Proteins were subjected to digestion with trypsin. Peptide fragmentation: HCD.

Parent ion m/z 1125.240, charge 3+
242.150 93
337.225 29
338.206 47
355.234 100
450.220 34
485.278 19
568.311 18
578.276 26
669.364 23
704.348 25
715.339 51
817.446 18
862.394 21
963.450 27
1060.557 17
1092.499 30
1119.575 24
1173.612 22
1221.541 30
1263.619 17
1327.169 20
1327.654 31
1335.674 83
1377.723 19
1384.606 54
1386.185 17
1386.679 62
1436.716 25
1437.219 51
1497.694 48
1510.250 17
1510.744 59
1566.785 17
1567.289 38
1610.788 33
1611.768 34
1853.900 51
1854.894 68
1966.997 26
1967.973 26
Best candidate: QLLFTTPNLNQHISGVILYEETFHQSTDK
Chance of being right: 99%
Mods: none; Chemical formula: C152H233N39O48; Monoisotopic mass: 3372.6990 Da; Share of listed intensity explained: 80%; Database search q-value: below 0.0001; Observed mass: 3372.698 Da; Order taken from the database: Q1-L2, P7-H12, S14-V16, S26-K29
Marked peaks: 242.150 b2, 337.225 b3-H2O, 338.206 b3-NH3, 355.234 b3, 450.220 y4, 485.278 b4-NH3, 578.276 y5, 704.348 int(PNLNQH), 715.339 y6, 862.394 y7, 963.450 y8, 1092.499 y9, 1119.575 prec-NH3³⁺, 1221.541 y10, 1327.169 y23-NH3²⁺, 1335.674 y23²⁺, 1384.606 y11, 1386.185 y24²⁺, 1436.716 y25²⁺, 1437.219 y25²⁺ isotope, 1497.694 y12, 1510.250 y26²⁺, 1510.744 y26²⁺ isotope, 1566.785 y27²⁺, 1567.289 y27²⁺ isotope, 1610.788 y13, 1853.900 y16, 1854.894 y16 isotope, 1966.997 y17